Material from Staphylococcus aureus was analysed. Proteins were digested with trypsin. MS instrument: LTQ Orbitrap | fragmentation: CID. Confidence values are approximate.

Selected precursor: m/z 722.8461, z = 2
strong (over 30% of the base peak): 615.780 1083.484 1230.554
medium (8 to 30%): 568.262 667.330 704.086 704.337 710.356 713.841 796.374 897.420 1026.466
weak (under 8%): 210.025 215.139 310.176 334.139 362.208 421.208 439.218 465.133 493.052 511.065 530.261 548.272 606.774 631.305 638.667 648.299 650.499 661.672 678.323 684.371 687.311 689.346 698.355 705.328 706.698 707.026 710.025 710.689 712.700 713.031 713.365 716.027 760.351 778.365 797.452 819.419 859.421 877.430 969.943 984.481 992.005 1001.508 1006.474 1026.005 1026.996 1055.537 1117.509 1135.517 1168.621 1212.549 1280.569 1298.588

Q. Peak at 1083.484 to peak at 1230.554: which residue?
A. Gap: 147.070 | Match: phenylalanine (F) | Residue mass: 147.068

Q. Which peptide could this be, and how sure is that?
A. TIFGETEVEEYK 99%

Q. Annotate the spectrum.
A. {"y2": 310.176, "y3": 439.218, "y4": 568.262, "y5": 667.330, "y6": 796.374, "y7": 897.420, "y8": 1026.466, "y9": 1083.484, "y10": 1230.554, "y10^2+": 615.780, "b2": 215.139, "b3": 362.208, "b5": 548.272, "b7": 778.365, "b8": 877.430, "b9": 1006.474, "b10": 1135.517, "b11": 1298.588, "y3-H2O": 421.208, "y10-H2O": 1212.549, "y10-H2O^2+": 606.774, "b5-H2O": 530.261, "b6-H2O": 631.305, "b7-H2O": 760.351, "b8-H2O": 859.421, "b10-H2O": 1117.509, "b11-H2O": 1280.569, "parent-H2O^2+": 713.841, "internal-FGE": 334.139}

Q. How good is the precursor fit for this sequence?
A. Referenced to the computed m/z of 722.8457, the error is +0.5 ppm.

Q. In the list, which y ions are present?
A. y2, y3, y4, y5, y6, y7, y8, y9 and y10.